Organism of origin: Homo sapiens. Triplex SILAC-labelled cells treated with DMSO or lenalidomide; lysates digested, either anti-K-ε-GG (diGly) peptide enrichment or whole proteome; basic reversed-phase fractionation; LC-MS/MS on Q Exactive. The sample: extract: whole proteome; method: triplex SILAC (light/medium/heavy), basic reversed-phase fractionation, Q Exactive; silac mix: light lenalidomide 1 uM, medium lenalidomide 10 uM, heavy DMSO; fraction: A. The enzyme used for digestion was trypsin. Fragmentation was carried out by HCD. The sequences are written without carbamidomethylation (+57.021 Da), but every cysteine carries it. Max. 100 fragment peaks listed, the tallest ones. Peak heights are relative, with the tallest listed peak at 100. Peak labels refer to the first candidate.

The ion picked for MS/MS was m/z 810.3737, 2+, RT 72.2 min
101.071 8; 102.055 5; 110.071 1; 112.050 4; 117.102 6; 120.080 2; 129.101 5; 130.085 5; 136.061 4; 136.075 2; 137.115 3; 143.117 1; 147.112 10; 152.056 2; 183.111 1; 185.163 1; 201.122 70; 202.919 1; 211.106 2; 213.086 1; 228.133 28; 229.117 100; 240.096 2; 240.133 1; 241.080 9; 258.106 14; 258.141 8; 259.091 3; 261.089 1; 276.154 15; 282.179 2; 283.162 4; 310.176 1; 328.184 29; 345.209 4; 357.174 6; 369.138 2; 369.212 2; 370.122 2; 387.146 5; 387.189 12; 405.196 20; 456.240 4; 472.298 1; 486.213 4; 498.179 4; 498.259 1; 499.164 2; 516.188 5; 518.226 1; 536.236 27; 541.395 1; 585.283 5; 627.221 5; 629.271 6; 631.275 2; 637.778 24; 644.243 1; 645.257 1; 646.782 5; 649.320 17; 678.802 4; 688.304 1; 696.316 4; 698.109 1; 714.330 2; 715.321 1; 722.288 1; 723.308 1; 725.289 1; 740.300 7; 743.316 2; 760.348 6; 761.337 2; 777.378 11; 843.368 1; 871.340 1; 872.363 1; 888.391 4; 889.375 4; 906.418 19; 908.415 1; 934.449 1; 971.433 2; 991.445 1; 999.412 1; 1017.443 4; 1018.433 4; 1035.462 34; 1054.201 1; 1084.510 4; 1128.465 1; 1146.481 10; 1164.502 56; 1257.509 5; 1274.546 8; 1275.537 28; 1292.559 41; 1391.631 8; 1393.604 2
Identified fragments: 147.11 is y1, 276.15 is y2, 405.20 is y3, 536.24 is y4, 649.32 is y5, 777.38 is y6, 906.42 is y7, 1035.46 is y8, 1164.50 is y9, 1292.56 is y10, 646.78 is y10^2+, 1391.63 is y11, 696.32 is y11^2+, 229.12 is b2, 328.18 is b3, 456.24 is b4, 585.28 is b5, 714.33 is b6, 843.37 is b7, 971.43 is b8, 1084.51 is b9, 129.10 is y1-H2O, 130.09 is y1-NH3, 258.14 is y2-H2O, 387.19 is y3-H2O, 518.23 is y4-H2O, 760.35 is y6-NH3, 1017.44 is y8-H2O, 1018.43 is y8-NH3, 1146.48 is y9-H2O, 1274.55 is y10-H2O, 1275.54 is y10-NH3, 637.78 is y10-H2O^2+, 211.11 is b2-H2O, 310.18 is b3-H2O, 201.12 is a2, 228.13 is int VQ, 240.10 is int QE-H2O, 241.08 is int EE-H2O, 258.11 is int QE, 259.09 is int EE, 261.09 is int ME, 357.17 is int VQE, 369.14 is int QEE-H2O, 387.15 is int QEE, 486.21 is int VQEE, 516.19 is int QEEE, 101.07 is imm(Q), 102.06 is imm(E)
Ranked matches:
1) DLVQEEEQLMEEK, probability 0.99
Modified residues: none
Molecular formula: C67H110N16O28S
Theoretical neutral mass: 1618.7396 Da
Mass error: -4.2 ppm
Matched intensity: 86%
Measured neutral mass: 1618.733 Da
Residues the ladder does not order: D1-L2